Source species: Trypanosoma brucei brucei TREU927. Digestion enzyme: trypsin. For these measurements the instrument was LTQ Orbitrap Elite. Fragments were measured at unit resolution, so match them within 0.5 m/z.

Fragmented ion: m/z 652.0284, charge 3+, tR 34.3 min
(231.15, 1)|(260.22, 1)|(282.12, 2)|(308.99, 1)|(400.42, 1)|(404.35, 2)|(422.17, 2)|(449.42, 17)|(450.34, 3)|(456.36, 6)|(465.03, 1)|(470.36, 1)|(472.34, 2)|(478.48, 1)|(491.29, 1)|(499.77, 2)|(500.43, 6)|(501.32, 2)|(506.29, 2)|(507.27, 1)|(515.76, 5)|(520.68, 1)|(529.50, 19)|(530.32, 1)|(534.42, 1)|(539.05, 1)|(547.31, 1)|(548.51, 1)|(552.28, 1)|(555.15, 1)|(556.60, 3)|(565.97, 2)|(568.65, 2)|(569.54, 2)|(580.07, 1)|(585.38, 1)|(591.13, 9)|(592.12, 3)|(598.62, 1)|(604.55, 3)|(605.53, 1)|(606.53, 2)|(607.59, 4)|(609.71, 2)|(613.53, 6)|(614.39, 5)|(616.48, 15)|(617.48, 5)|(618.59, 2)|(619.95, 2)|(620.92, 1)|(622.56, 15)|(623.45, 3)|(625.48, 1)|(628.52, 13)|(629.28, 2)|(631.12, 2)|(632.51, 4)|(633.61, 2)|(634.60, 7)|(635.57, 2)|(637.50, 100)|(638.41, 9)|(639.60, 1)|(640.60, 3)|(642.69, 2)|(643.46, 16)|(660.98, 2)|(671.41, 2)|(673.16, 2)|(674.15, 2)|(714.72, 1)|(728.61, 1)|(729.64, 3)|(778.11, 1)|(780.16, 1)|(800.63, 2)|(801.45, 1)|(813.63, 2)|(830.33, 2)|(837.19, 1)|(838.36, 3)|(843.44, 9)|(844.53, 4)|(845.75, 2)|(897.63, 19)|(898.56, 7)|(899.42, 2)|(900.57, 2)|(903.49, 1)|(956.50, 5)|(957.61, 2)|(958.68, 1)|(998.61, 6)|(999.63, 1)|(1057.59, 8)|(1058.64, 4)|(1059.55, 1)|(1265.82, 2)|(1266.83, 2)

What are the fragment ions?
529.50  b10^2
897.63  y8
449.42  y8^2
616.48  y5
843.44  b8
1057.59  b10
898.56  y8 isotope
613.53  b12^2
998.61  y9
956.50  b9
617.48  y5 isotope
1058.64  b10 isotope
844.53  b8 isotope
556.60  y10^2
957.61  b9 isotope
404.35  y3
660.98  b13-H2O^2
800.63  y7
999.63  y9 isotope

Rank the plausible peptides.
RSGSILNDITPALPDTKR
Reliability: secure

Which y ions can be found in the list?
y3, y5, y7, y8, y9 and y10.

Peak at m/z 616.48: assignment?
The ion observed at m/z 616.48 is y5. It represents the last 5 residues (PDTKR), charge 1+.

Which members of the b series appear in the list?
b8, b9, b10 and b12.